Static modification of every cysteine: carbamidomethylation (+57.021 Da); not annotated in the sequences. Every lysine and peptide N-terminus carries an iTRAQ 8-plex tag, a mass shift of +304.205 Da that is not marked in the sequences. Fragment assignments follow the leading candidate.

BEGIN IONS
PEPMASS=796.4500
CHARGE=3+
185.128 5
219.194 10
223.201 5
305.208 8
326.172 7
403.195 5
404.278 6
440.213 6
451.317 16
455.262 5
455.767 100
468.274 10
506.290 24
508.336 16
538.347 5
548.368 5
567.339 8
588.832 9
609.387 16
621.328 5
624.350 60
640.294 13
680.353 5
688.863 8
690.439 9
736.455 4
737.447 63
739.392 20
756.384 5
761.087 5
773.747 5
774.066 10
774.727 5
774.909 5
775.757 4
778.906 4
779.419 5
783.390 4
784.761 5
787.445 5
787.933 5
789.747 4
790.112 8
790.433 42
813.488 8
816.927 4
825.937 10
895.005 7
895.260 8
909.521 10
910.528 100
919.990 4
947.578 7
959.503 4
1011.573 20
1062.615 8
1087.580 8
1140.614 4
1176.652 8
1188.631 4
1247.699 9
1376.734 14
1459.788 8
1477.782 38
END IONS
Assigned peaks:
- y1+ +K, 451.317
- y2+ +G, 508.336
- y3+ +T, 609.387
- y6+ +PGF, 910.528
- y6++, 455.767
- y7+ +T, 1011.573
- y7++, 506.290
- y8+ +E, 1140.614
- y13++, 825.937
- b1+ +Y, 468.274
- b2+ +V, 567.339
- b4+ +GL, 737.447
- b6+ +PL, 947.578
- b7+ +D, 1062.615
- b8+ +N, 1176.652
- b9+ +A, 1247.699
- b10+ +E, 1376.734
- b11+ +T, 1477.782
- y13-H2O++, 816.927
- precursor-H2O+++, 790.433
- PLD internal, 326.172
- TPGF internal, 403.195
- PLDN internal, 440.213
- PLDNAE internal, 640.294
Leading candidate: YVGLPLDNAETPGFTGK
Conf.: 90%
Modified residues: only the fixed ones; Precursor mass error: +12.0 ppm; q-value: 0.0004; From protein: Uncharacterized protein (PTTT1_LOCUS11221, A0A8J9X4G2); Organism: Phaeodactylum tricornutum

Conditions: Species of origin: Phaeodactylum tricornutum. Sample details: material: cells. Protease: trypsin. Analysis was carried out on LTQ Orbitrap Velos.